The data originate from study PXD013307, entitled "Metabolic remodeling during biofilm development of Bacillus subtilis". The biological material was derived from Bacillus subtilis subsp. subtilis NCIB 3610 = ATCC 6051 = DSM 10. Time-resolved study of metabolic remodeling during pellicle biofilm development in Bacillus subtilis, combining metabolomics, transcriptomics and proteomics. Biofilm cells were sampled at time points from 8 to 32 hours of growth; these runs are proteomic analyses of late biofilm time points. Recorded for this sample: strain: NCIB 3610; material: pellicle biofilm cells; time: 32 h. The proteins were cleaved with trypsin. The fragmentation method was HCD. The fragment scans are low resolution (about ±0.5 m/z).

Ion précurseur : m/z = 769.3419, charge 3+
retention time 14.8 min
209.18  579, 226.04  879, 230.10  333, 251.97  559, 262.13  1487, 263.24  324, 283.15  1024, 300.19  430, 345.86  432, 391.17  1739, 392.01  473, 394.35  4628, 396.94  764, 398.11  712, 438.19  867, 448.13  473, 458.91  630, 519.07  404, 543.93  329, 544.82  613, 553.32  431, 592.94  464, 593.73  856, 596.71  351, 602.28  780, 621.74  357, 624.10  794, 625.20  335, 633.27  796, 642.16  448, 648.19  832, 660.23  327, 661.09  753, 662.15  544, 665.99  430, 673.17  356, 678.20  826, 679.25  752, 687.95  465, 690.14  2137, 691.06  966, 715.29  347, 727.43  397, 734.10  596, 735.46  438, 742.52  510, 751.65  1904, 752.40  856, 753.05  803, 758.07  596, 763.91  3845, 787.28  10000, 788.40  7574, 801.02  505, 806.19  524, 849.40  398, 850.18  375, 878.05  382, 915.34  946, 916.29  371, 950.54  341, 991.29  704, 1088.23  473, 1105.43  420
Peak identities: 262.13 -> y2 +SR, 391.17 -> y3 +E, 690.14 -> y6 +PSD, 787.28 -> y7 +P, 394.35 -> y7++, 915.34 -> y8 +K, 715.29 -> y13++, 448.13 -> b3 +QYR, 678.20 -> b5 +DD, 806.19 -> b6 +Q, 991.29 -> b8 +AN, 1105.43 -> b9 +N, 673.17 -> y6-NH3, 660.23 -> b5-H2O, 751.65 -> b13-H2O++ or b13-NH3++, 392.01 -> y3 iso1, 691.06 -> y6 iso1, 916.29 -> y8 iso1
Best candidate: QYRDDQANNDGNKPPSDESR
Confidence: confident, 99%
Mods: none
Error: +3.6 ppm
Matched intensity: 44%
Bonds covered: 11 of 19
Source protein: Alkaline phosphatase D (phoD, P42251)
Taxon: Bacillus subtilis
Order taken from the database: Q1-R3, D10-N12, P15-D17, S19-R20